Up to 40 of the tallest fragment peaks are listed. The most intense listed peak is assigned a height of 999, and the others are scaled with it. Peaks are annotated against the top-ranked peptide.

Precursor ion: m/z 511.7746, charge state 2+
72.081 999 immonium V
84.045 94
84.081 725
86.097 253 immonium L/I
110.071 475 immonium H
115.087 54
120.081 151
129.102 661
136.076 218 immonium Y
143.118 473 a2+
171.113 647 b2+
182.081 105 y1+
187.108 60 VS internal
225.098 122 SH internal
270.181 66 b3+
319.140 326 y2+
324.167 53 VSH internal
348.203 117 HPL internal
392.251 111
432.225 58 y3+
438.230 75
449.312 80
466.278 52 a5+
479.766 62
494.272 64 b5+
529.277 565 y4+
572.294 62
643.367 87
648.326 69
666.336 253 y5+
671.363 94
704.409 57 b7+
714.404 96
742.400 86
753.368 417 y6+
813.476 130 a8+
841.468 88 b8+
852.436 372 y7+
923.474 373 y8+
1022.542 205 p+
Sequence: VAVSHPLHY
Estimated confidence: confident
Other candidates: -
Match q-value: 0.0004; Species: Homo sapiens; Observed mass: 1021.535 Da; Order not fixed by the main ion series: none

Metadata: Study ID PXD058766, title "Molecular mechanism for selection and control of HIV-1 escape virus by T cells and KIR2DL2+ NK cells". Species listed for the study: Homo sapiens and Human immunodeficiency virus 1. Sample conditions: strain: CD4.221-C*12:02; material: B lymphoblastoid cells; treatment: HIV-1 NL4-3 PolV472A infection; genotype: virus Pol V472A mutant; time: 3 days post infection; extract: HLA class I peptides (W6/32 immunoprecipitation); fraction: even fraction pool. Protease treatment was omitted before the peptides were measured. Acquisition instrument: Q Exactive HF.